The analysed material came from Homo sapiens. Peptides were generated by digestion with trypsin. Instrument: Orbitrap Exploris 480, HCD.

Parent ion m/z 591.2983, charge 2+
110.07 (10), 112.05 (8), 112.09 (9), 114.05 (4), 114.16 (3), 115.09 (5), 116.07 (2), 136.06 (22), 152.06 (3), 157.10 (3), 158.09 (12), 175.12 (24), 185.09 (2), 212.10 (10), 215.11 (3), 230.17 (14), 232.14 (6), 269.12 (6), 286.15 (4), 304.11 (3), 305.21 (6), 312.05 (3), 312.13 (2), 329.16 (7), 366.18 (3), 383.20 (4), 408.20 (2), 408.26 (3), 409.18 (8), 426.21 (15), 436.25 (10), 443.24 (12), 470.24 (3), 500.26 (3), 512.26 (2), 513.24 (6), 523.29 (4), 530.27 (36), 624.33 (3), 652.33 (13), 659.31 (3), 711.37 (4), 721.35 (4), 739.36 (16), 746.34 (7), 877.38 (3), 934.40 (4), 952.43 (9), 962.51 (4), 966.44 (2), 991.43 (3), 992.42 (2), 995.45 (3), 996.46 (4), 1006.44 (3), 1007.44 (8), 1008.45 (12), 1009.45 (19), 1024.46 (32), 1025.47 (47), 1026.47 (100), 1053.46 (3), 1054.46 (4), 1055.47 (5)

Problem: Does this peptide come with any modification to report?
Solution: Modified: yes (a TMTpro tag on the N-terminus).

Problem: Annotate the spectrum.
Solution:
y1 +R 175.12
y2 +G 232.14
y4 +PN 443.24
y5 +S 530.27
y6 +E 659.31
y7 +S 746.34
b1 +(tmtpro)-M 436.25
b2 +S 523.29
b3 +E 652.33
b4 +S 739.36
y1-17 158.09
y2-17 215.11
y3-17 329.16
y4-17 426.21
y5-18 512.26
y5-17 513.24
b4-18 721.35
a1 408.26
a3 624.33
a4 711.37
int(PNG) 269.12
int(SES) 304.11
imm R-17 112.09
cleaved tag 305.21

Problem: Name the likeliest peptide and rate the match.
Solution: (tmtpro)-MSESPNGR (near certain, 99%)

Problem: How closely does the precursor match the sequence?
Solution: m/z (calc) = 591.2988; error = -0.9 ppm.

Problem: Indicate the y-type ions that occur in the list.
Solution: y1, y2, y4, y5, y6 and y7.

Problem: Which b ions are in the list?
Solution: b1, b2, b3 and b4.

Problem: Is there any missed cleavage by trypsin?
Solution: Missed sites: 0.